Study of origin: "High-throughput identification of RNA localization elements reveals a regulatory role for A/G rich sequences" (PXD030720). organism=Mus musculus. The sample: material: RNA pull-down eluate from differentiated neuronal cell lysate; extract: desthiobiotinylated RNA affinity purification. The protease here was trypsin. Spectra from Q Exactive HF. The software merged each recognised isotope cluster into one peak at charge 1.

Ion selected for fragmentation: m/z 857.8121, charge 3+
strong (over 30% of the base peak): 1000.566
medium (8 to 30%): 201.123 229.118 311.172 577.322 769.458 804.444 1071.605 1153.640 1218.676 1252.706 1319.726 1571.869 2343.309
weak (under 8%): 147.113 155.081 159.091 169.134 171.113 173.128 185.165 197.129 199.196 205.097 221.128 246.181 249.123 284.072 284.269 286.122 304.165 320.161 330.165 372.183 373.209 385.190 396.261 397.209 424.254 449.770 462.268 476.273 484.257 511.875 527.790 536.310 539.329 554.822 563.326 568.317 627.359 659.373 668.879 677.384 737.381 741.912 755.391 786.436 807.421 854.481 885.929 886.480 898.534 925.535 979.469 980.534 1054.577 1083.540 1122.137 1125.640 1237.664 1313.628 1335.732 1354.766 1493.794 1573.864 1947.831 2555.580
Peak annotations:
147.113,y1 +K
246.181,y2 +V
476.273,y4 +TE
577.322,y5 +T
804.444,y7 +NI
1000.566,y9 +PV
1071.605,y10 +A
536.310,y10(2+)
1218.676,y11 +F
1319.726,y12 +T
2343.309,y22
229.118,b2 +VE
330.165,b3 +T
769.458,b7
462.268,b9(2+) +PG
1054.577,b10 +M
527.790,b10(2+)
1153.640,b11 +V
1252.706,b12 +V
677.384,b13(2+) +T
1571.869,b15 +FA
786.436,b15(2+)
886.480,y8-NH3
568.317,b11-H2O(2+)
1335.732,b13-H2O
668.879,b13-NH3(2+)
741.912,b14-H2O(2+)
201.123,a2
1125.640,a11
155.081,internal PG
169.134,internal PV-CO
171.113,internal GI
197.129,internal PV
221.128,internal TF-CO
249.123,internal TF
286.122,internal PGM
311.172,internal PVN
320.161,internal TFA
385.190,internal PGMV
424.254,internal PVNI
484.257,internal PGMVV
Proposed peptide: VETGILRPGMVVTFAPVNITTEVK
Conf.: high, 99%
PTMs: none
Formula: C116H195N29O34S
Monoisotopic mass: 2570.4142 Da
Share of listed intensity explained: 86%
Backbone bonds with an ion: 15 of 23
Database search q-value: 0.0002
From protein: Elongation factor 1-alpha 2 (Eef1a2, P62631)
Location: 267-290
Species: Mus musculus
Residues whose order the peaks leave open: V1-E2, G4-R7, P8-G9, P16-V17, N18-I19, T21-E22